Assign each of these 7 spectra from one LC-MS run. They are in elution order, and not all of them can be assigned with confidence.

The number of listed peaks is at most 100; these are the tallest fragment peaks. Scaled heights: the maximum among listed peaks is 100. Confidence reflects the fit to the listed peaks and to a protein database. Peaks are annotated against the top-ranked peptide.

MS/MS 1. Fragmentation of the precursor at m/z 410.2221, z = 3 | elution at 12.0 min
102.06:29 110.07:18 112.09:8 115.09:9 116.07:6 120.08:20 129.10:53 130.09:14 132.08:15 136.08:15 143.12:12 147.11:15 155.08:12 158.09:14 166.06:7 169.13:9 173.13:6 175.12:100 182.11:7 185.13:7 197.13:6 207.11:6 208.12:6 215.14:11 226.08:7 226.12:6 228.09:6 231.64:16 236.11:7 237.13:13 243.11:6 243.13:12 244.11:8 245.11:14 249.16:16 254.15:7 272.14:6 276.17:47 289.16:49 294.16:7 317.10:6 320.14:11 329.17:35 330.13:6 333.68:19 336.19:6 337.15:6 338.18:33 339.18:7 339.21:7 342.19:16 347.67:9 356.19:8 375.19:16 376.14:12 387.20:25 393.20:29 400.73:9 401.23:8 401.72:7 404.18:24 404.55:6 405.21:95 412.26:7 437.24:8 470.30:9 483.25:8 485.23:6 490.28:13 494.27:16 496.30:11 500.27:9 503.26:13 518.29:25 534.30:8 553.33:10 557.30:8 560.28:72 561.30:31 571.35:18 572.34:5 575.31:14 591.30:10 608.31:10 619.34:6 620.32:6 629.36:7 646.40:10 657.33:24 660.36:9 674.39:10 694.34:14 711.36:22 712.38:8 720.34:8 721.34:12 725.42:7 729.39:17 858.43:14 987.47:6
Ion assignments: none made
Assignment: unknown
Neutral mass: 1227.644 Da

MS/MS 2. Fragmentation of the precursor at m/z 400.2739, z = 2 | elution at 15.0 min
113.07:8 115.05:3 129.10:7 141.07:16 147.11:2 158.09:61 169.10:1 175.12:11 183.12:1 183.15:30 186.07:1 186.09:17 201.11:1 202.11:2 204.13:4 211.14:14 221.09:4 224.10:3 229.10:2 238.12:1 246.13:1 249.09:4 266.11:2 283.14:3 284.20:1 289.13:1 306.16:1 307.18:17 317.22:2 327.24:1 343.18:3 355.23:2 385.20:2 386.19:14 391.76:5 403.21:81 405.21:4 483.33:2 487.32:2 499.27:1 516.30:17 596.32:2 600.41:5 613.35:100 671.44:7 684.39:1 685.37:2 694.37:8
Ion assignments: 671.44: y7 | 129.10: y1-18 | 391.76: precursor-17(2+) | 204.13: y2 | 487.32: y5 | 147.11: y1 | 483.33: b5 | 317.22: y3
Assignment: KLALGLGK, probability 75%; or something else, probability 25%
Neutral mass: 798.533 Da

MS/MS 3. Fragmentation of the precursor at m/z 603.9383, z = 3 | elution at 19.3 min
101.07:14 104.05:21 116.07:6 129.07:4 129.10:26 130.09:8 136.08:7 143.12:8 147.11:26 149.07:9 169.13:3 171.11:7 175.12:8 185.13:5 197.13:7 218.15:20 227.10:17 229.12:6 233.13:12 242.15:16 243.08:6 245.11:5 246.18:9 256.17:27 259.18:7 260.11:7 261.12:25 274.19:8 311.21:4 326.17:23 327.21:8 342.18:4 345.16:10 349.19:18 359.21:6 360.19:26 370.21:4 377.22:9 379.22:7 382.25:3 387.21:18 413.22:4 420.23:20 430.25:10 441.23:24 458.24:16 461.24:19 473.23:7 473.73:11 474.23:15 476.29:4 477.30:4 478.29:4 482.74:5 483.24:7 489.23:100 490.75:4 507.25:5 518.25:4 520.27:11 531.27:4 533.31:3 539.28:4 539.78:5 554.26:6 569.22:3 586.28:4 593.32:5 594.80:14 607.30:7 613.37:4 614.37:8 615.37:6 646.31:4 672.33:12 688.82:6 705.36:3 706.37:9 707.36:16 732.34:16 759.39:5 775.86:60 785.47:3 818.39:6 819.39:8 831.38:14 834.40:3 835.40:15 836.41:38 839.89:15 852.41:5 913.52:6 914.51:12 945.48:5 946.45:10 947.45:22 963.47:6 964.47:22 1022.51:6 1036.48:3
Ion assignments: 775.86: y12(2+) | 104.05: imm(M) | 732.34: y11(2+) | 839.89: y13(2+) | 831.38: y13-17(2+) | 101.07: imm(Q) | 520.27: y8(2+) | 175.12: y1 | 607.30: y9(2+) | 136.08: imm(Y) | 260.11: b2 | 688.82: y10(2+) | 243.08: b2-17 | 1022.51: y8-17
Assignment: MQSSYC[+71.0371]PSPYRYTR, probability 90%
Precursor mass error: -2.4 ppm | Explained intensity: 17% | Bonds covered: 7 of 13 | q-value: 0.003 | Neutral mass: 1808.793 Da

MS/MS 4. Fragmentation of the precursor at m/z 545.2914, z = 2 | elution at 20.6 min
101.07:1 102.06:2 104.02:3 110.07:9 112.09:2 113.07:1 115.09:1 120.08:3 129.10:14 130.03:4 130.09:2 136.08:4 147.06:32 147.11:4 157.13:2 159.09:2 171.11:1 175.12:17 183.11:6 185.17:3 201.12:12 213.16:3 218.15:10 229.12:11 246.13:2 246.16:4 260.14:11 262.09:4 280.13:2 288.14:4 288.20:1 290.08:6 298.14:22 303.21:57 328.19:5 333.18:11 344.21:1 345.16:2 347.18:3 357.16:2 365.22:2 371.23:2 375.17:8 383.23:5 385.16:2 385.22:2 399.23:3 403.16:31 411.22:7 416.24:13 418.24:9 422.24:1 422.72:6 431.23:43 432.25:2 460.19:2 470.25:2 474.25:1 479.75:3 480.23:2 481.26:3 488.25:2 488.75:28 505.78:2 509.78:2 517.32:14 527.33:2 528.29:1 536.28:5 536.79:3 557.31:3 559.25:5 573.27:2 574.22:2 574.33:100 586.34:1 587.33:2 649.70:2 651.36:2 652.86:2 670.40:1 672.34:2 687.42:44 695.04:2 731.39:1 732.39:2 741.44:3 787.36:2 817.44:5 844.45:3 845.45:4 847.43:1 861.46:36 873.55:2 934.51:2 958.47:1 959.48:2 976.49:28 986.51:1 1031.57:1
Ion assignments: 574.33: y5 | 303.21: y2 | 687.42: y6 | 403.16: b4 | 175.12: y1 | 418.24: y3 | 375.17: a4 | 536.28: precursor-18(2+) | 557.31: y5-17 | 157.13: a2 | 385.16: b4-18 | 573.27: b6 | 112.09: imm(R-17) | 787.36: b8 | 672.34: b7 | 509.78: y9(2+) | 344.21: y6(2+)
Assignment: ALDCLGVDKR, probability 98%
Precursor mass error: +3.1 ppm | Explained intensity: 38% | Bonds covered: 7 of 9 | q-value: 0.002 | Neutral mass: 1088.568 Da | Specificity: one end was not made by the enzyme

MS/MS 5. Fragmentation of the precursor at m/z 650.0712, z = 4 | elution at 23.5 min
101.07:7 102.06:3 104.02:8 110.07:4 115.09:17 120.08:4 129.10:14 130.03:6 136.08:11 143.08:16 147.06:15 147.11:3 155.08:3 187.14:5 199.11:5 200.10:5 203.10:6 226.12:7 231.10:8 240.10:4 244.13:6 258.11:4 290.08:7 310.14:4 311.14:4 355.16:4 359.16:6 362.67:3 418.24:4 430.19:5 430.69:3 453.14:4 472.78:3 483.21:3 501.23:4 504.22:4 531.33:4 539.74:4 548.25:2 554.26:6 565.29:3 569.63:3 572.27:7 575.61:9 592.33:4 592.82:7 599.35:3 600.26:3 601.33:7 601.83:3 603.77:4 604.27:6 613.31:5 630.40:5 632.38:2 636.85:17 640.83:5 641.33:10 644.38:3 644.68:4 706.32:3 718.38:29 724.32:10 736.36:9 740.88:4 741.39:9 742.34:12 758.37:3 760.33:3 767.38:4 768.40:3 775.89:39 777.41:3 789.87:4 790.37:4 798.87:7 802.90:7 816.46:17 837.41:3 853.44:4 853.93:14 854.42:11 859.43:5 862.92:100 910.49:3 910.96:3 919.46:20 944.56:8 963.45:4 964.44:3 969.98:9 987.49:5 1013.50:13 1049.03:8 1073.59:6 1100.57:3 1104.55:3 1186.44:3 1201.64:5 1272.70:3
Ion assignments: 862.92: y14(2+) | 775.89: y13(2+) | 718.38: y12(2+) | 919.46: y15(2+) | 636.85: y11(2+) | 115.09: a2 | 816.46: y7 | 143.08: b2 | 129.10: y1-18 | 1013.50: y17(2+) | 742.34: b8-18 | 136.08: imm(Y) | 969.98: y16(2+) | 575.61: y14(3+) | 944.56: y8 | 1049.03: y18(2+) | 231.10: int(TE) | 601.33: y10(2+) | 572.27: b6 | 101.07: imm(Q) | 290.08: int(C[+71.0371]D) | 226.12: b3-18 | 592.82: y10-17(2+) | 203.10: int(TE-28) | 359.16: int(TEQ) | 1073.59: y9 | 244.13: b3 | 554.26: b6-18 | 613.31: y15(3+) | 200.10: int(QA) | 430.19: int(ATEQ) | 630.40: y5 | 501.23: b5 | 767.38: y13-17(2+) | 453.14: int(C[+71.0371]DY) | 418.24: y3 | 240.10: int(EQ-18) | 258.11: int(EQ) | 592.33: y10-18(2+) | 355.16: b4-18 | 147.11: y1 | 472.78: y8(2+) | 1272.70: y11 | 102.06: imm(E)
Assignment: AATEQASTIC[+71.0371]DYAQEKGEVIRDK, probability 90%
Precursor mass error: +4.5 ppm | Explained intensity: 64% | Bonds covered: 17 of 22 | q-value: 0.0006 | Neutral mass: 2596.256 Da

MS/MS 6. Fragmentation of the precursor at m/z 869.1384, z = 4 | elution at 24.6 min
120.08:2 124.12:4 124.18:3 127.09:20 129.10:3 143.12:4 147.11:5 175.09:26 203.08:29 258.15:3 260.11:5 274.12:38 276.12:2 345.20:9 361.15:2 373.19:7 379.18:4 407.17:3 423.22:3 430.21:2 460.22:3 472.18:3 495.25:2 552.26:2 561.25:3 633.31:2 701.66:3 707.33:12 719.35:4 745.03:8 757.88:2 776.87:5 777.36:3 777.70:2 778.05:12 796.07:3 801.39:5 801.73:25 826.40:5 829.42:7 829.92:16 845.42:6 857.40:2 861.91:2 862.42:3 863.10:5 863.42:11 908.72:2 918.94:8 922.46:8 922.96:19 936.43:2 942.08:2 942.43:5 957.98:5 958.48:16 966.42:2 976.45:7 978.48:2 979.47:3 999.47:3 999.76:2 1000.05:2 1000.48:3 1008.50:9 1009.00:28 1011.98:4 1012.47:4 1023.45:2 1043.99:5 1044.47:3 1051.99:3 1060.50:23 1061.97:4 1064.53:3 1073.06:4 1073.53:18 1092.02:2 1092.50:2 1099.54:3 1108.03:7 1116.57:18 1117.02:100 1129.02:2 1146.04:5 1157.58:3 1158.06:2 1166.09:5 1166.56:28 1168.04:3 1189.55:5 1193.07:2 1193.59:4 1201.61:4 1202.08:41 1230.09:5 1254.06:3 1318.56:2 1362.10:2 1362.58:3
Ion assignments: 203.08: b2 | 175.09: a2 | 1060.50: y20(2+) | 707.33: y20(3+) | 918.94: y17(2+) | 976.45: y18(2+) | 147.11: y1 | 1146.04: y22(2+) | 1189.55: y23(2+) | 776.87: y14(2+) | 826.40: y15(2+) | 260.11: b3 | 379.18: a4 | 1011.98: y19(2+) | 719.35: y13(2+) | 1051.99: y20-17(2+) | 1254.06: y24(2+) | 129.10: y1-18 | 407.17: b4 | 561.25: b6-18 | 999.47: y29(3+) | 120.08: imm(F) | 942.08: y27(3+) | 861.91: y16(2+) | 1362.10: y26(2+)
Assignment: AMGFATATSEESGNPADNAVDGDKSTRWC[+71.0371]AASGK, probability 55%; or something else, probability 45%
Neutral mass: 3472.524 Da

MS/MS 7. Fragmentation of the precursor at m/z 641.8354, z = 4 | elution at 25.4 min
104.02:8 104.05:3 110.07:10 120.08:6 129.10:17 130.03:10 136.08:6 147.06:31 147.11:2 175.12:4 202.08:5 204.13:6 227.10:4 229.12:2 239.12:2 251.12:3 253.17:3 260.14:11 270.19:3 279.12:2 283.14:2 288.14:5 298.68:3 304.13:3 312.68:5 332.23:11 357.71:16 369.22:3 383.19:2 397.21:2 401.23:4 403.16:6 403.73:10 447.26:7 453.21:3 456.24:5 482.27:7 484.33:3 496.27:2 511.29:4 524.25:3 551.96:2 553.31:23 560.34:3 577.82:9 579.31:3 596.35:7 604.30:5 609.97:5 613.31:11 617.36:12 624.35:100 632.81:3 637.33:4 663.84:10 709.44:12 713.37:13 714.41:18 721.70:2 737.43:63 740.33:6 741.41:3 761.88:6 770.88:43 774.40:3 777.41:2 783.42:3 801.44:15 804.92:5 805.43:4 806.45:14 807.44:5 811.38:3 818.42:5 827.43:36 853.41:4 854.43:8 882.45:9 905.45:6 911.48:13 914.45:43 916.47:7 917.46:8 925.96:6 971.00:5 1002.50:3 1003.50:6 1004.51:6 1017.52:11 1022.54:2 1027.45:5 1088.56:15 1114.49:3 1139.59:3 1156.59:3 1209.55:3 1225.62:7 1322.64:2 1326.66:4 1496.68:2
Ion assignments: 624.35: b6 | 737.43: b7 | 914.45: y17(2+) | 770.88: y15(2+) | 827.43: y16(2+) | 553.31: b5 | 714.41: y7 | 129.10: y1-18 | 357.71: y7(2+) | 801.44: y8 | 1088.56: y11 | 713.37: y14(2+) | 911.48: b8 | 617.36: y6 | 709.44: a7 | 1017.52: y10 | 260.14: int(IC[+71.0371]-28) | 332.23: y3 | 613.31: y12(2+) | 110.07: imm(H) | 663.84: y13(2+) | 882.45: b16(2+) | 482.27: b4 | 596.35: a6 | 1225.62: y12 | 916.47: y9 | 447.26: y4 | 403.16: int(C[+71.0371]ID) | 905.45: y17-18(2+) | 761.88: y15-18(2+) | 925.96: b17(2+) | 204.13: y2 | 456.24: b8(2+) | 312.68: b6(2+) | 288.14: int(IC[+71.0371]) | 818.42: y16-18(2+) | 604.30: y12-18(2+) | 609.97: y17(3+) | 175.12: b3-18(2+) | 1326.66: y13 | 637.33: precursor-18(4+) | 401.23: y8(2+) | 511.29: int(PGLDK) | 270.19: b2 | 560.34: y5 | 253.17: b2-17 | 774.40: b14(2+) | 369.22: b7(2+) | 453.21: int(DVTH) | 1139.59: b10 | 383.19: int(PGLD) | 147.11: y1 | 551.96: y16(3+) | 229.12: int(ID) | 239.12: int(TH)
Assignment: LRPDAAIC[+71.0371]IDVTHATDSPGLDKGK, probability 90%
Precursor mass error: +2.4 ppm | Explained intensity: 74% | Bonds covered: 21 of 23 | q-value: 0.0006 | Neutral mass: 2563.312 Da

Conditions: Species of origin: Akkermansia muciniphila ATCC BAA-835. Recorded for this sample: strain: MucT (ATCC BAA-835); material: cells; medium: basal medium; treatment: vehicle control; time: 12 h. Digest: trypsin. These are HCD spectra acquired on Orbitrap Exploris 480.